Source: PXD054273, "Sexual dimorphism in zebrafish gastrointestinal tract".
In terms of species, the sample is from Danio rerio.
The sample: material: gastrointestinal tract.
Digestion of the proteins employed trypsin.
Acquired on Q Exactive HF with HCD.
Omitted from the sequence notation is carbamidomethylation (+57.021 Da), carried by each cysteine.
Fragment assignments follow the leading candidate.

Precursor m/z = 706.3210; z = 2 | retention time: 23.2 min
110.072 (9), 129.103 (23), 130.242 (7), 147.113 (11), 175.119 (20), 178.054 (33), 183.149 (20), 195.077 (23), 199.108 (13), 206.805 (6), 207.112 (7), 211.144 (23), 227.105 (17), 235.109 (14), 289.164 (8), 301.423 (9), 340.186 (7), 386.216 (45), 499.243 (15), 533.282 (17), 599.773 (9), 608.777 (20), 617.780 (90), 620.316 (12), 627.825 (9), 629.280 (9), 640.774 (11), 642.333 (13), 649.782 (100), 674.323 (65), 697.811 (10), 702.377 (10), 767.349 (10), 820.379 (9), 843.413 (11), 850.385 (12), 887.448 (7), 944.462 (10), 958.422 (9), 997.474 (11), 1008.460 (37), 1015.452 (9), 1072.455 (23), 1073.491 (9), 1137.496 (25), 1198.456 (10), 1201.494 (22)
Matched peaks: {"175.12": "y1 +R", "289.16": "y2 +N", "386.22": "y3 +P", "533.28": "y4 +F", "620.32": "y5 +S", "767.35": "y6 +M(+15.99)", "1015.45": "y8 +TM(+15.99)", "1072.46": "y9 +G", "1201.49": "y10 +E", "649.78": "y11^2+ +P", "211.14": "b2 +LP", "340.19": "b3 +E", "850.39": "y7-64", "1008.46": "y9-64", "1137.50": "y10-64", "617.78": "y11-64^2+", "640.77": "y11-18^2+", "183.15": "a2", "674.32": "precursor-64^2+", "697.81": "precursor-17^2+"}
Peptide call: LPEGTM(+15.99)M(+15.99)SFPNR
Probability: 99%
PTMs: oxidation on M6 and oxidation on M7
Monoisotopic mass: 1410.6272 Da
Error: +0.2 ppm
Explained intensity: 63%
Backbone bonds with an ion: 10 of 11
Residues whose order the peaks leave open: T5-M6